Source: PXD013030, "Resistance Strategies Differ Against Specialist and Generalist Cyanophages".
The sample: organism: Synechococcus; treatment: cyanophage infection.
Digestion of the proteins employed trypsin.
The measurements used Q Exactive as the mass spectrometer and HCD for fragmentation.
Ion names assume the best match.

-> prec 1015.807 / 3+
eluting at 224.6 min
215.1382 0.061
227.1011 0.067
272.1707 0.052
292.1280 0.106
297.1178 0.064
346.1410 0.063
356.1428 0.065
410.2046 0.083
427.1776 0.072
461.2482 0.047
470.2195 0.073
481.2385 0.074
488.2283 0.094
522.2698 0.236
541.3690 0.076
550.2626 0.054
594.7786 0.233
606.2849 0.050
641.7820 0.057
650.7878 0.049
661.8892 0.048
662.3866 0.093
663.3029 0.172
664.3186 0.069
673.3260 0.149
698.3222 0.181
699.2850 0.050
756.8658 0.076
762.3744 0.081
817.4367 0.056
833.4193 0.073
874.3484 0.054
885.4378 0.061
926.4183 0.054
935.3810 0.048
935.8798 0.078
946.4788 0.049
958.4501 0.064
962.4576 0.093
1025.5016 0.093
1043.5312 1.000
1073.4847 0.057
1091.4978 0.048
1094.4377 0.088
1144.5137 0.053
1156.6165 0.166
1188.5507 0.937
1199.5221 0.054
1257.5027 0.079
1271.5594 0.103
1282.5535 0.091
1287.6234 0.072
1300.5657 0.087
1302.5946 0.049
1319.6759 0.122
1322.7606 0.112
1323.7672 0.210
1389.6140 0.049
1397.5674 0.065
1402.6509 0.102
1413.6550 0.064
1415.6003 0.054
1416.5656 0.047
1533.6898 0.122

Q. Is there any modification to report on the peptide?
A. Yes. Present: carbamidomethylation on C7 and carbamidomethylation on C25.

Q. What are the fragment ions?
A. 606.2849 (y5) | 663.3029 (y6 +G) | 762.3744 (y7 +V) | 833.4193 (y8 +A) | 962.4576 (y9 +E) | 1091.4978 (y10 +E) | 1188.5507 (y11 +P) | 594.7786 (y11++) | 1287.6234 (y12 +V) | 1402.6509 (y13 +D) | 1533.6898 (y14 +M) | 215.1382 (b2 +TI) | 488.2283 (b5 +DGT) | 874.3484 (b8 +PC[+57.0215]E) | 1199.5221 (b11 +PVE) | 1300.5657 (b12 +T) | 1413.6550 (b13 +L) | 1073.4847 (y10-H2O) | 470.2195 (b5-H2O) | 1282.5535 (b12-H2O) | 346.1410 (internal VMD) | 356.1428 (internal PEE) | 427.1776 (internal PEEA)

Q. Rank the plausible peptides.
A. TIDGTPC[+57.0215]EPVETLVMDVPEEAVGGC[+57.0215]IEK
Estimated probability: 99%

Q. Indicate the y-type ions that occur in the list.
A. y5, y6, y7, y8, y9, y10, y11, y12, y13 and y14.